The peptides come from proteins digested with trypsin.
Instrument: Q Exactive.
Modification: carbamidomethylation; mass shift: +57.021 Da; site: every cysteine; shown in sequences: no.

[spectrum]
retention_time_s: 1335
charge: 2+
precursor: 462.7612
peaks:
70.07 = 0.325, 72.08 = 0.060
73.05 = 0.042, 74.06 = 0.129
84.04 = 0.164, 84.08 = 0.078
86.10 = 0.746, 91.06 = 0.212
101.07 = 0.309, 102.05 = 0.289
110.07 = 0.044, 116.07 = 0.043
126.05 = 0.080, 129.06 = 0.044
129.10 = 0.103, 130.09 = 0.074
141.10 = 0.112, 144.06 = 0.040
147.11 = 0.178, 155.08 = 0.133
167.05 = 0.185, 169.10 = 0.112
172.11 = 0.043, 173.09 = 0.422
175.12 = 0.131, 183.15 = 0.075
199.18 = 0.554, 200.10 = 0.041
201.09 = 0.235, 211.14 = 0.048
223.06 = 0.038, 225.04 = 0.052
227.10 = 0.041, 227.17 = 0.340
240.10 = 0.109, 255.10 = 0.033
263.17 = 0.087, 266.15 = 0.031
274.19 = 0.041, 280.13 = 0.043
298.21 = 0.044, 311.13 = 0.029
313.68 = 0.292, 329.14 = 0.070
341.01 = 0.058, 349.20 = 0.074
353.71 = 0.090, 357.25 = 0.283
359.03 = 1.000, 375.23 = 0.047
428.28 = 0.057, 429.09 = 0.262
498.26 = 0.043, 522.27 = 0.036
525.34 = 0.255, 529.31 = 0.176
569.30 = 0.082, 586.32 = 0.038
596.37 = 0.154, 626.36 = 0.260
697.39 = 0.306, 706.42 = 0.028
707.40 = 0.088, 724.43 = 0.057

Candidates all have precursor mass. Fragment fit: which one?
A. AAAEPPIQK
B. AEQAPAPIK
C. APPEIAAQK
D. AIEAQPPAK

It's B: AEQAPAPIK.

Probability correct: 99%
Peak identities: 86.10 [immonium L/I]; 173.09 [a2]; 70.07 [immonium P]; 101.07 [immonium Q]; 102.05 [immonium E]; 357.25 [y3]; 525.34 [y5]; 201.09 [b2]; 147.11 [y1]; 84.04 [immonium E-H2O]; 596.37 [y6]; 129.10 [y1-H2O]; 707.40 [y7-NH3]; 263.17 [y5++]; 84.08 [immonium K-NH3]; 130.09 [y1-NH3]; 329.14 [b3]; 428.28 [y4]; 724.43 [y7]; 266.15 [internal PAP]; 311.13 [b3-H2O]